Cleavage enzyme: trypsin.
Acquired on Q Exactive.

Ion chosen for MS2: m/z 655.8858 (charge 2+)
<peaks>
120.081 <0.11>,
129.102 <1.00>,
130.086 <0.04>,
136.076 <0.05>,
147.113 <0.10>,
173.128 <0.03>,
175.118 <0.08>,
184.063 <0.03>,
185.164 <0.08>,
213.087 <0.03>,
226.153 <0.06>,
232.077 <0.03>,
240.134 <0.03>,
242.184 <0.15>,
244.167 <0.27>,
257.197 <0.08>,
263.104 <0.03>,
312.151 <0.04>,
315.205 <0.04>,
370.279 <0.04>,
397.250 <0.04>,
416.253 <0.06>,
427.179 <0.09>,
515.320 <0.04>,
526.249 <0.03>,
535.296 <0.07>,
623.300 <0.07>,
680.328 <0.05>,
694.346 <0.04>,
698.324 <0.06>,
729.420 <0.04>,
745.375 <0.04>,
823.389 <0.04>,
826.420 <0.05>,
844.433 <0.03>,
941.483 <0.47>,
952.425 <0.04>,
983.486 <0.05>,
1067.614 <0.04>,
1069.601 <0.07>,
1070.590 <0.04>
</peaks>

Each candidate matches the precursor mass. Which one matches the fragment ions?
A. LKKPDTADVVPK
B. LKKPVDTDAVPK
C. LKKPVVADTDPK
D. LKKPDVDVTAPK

Answer: D
Matching b and y ions: 10 for A, 10 for B, 10 for C and 13 for D.

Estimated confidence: near certain, 99%
Interpreted peaks:
129.102  y1-18
130.086  y1-17
147.113  y1
213.087  internal PD
242.184  b2
244.167  y2
257.197  internal KK
315.205  y3
370.279  b3
416.253  y4
515.320  y5
526.249  internal PDVDV
535.296  y10^2
729.420  y7
826.420  y8-18
844.433  y8
941.483  y9
1067.614  b10
1069.601  y10